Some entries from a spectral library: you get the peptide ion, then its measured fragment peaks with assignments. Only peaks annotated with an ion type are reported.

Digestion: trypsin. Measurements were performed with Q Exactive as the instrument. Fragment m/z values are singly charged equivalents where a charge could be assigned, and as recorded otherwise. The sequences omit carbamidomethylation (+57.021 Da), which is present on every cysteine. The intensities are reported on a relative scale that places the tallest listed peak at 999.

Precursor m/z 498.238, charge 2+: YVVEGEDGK
-----
102.055 : 26 <E immonium>
129.102 : 159 <y1-H2O>
130.086 : 50 <y1-NH3>
136.075 : 999 <Y immonium>
147.112 : 79 <y1>
171.149 : 30 <internal-VV-CO>
186.123 : 51 <y2-H2O>
187.071 : 28 <internal-EG>
187.107 : 19 <y2-NH3>
199.143 : 12 <internal-VV>
201.123 : 66 <internal-VE-CO>
204.133 : 221 <y2>
229.117 : 82 <internal-VE>
235.143 : 816 <a2>
263.138 : 203 <b2>
286.139 : 18 <internal-VEG>
302.097 : 23 <internal-GED>
319.160 : 144 <y3>
448.201 : 16 <y4>
487.212 : 23 <y5-H2O>
505.224 : 224 <y5>
616.255 : 62 <y6-H2O>
634.264 : 157 <y6>
733.332 : 341 <y7>
832.401 : 35 <y8>
-----
Chance of being right: 0.99

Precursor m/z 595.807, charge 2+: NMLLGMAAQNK
-----
101.071 : 157 <Q immonium>
104.053 : 164 <M immonium>
129.102 : 372 <y1-H2O>
130.086 : 247 <y1-NH3>
218.095 : 999 <a2>
246.090 : 986 <b2>
260.105 : 174 <internal-GMA>
261.155 : 325 <y2>
359.174 : 885 <b3>
371.201 : 151 <y3-H2O>
372.186 : 240 <y3-NH3>
460.247 : 232 <y4>
719.342 : 779 <y7>
832.433 : 565 <y8>
-----
Chance of being right: 0.98

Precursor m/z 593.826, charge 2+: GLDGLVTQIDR
-----
143.117 : 999 <a2>
171.112 : 429 <b2>
173.128 : 86 <internal-VT-CO>
175.118 : 611 <y1>
201.122 : 72 <internal-VT>
230.112 : 103 <internal-TQ>
286.138 : 401 <b3>
290.146 : 101 <y2>
343.158 : 77 <b4>
403.229 : 90 <y3>
531.284 : 132 <y4>
632.334 : 646 <y5>
731.400 : 785 <y6>
901.503 : 132 <y8>
1016.531 : 288 <y9>
-----
Chance of being right: 0.99